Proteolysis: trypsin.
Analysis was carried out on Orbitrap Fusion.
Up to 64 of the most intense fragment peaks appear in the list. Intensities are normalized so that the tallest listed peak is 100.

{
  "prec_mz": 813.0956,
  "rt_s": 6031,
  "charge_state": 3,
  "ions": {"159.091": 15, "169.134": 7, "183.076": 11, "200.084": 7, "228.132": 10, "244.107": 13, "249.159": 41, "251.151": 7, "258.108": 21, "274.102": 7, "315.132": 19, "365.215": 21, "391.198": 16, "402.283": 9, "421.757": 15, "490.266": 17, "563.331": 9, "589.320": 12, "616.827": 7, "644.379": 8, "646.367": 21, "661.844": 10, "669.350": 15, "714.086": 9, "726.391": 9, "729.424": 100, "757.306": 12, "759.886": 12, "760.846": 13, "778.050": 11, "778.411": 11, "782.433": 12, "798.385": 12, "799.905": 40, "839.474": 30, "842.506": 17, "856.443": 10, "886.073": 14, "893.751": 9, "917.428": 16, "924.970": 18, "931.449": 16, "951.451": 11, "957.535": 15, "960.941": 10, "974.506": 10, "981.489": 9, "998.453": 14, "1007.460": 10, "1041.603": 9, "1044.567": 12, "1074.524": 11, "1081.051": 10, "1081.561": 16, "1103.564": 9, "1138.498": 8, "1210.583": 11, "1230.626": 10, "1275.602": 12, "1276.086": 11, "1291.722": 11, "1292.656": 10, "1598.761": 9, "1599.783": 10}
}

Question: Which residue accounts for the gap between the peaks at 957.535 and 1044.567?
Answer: The gap comes to 87.032. The residue that fits is serine (S), residue mass 87.032.

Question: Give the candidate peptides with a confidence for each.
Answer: YINVVHLPN[Deamidated]GVDASDLPTEVRK (90%)

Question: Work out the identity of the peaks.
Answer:
729.424 → y6
249.159 → a2
799.905 → y15++
839.474 → b7
365.215 → y6++
924.970 → y17++
842.506 → y7
490.266 → b4
1081.561 → y20++ isotope
391.198 → b3
421.757 → y7++
957.535 → y8
798.385 → b15++
1044.567 → y9
1230.626 → y11
974.506 → y18++
856.443 → y16++
1081.051 → y20++
228.132 → internal IN
661.844 → b12++
402.283 → y3
726.391 → b6
251.151 → internal HL
274.102 → internal DAS

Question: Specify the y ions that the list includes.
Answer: y3, y6, y7, y8, y9, y11, y15, y16, y17, y18 and y20.

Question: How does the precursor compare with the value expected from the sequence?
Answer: m/z calculated: 813.0956. Resulting error: 0.0 ppm.